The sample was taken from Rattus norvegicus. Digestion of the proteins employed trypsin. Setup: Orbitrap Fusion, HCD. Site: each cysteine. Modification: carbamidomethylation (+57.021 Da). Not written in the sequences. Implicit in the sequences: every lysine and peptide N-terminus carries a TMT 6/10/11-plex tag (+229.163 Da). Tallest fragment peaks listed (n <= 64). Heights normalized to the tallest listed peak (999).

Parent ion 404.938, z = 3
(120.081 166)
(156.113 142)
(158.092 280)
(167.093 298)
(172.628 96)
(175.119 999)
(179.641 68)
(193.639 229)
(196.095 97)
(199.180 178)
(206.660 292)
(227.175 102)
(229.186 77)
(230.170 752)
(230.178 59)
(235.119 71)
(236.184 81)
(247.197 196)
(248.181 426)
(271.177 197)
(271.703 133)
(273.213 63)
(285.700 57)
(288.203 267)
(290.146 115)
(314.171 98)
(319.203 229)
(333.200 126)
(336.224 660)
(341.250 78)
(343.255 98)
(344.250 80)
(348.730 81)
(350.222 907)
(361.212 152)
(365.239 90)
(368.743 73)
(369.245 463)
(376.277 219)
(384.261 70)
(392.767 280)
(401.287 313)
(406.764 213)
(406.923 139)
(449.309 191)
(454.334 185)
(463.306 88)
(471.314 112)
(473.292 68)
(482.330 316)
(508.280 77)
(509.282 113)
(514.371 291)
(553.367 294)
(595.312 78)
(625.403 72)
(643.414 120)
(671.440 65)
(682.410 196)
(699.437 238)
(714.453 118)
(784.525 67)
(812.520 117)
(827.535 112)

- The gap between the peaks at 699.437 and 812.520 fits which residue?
  Here the gap is 113.083, a match for leucine or isoleucine (L/I) with its residue mass of 113.084.

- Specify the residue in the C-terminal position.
  Arginine, R.

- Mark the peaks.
  175.119 -> y1 +R, 288.203 -> y2 +L, 401.287 -> y3 +L, 514.371 -> y4 +L, 643.414 -> y5 +E, 714.453 -> y6 +A, 827.535 -> y7 +L, 193.639 -> b1++ +R, 285.700 -> b3++ +LA, 699.437 -> b4 +E, 350.222 -> b4++, 812.520 -> b5 +L, 406.764 -> b5++, 463.306 -> b6++ +L, 158.092 -> y1-NH3, 271.177 -> y2-NH3, 384.261 -> y3-NH3, 625.403 -> y5-H2O, 482.330 -> b2-NH3, 553.367 -> b3-NH3, 682.410 -> b4-NH3, 671.440 -> a4, 784.525 -> a5, 199.180 -> int(LL-CO), 227.175 -> int(LL), 314.171 -> int(LAE), 230.170 -> tag ion

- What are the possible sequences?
  RLAELLLR (0.99)

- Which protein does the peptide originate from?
  Kinase D-interacting substrate of 220 kDa (Kidins220, Q9EQG6), residues 382 to 389.

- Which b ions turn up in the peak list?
  b1, b3, b4, b5 and b6.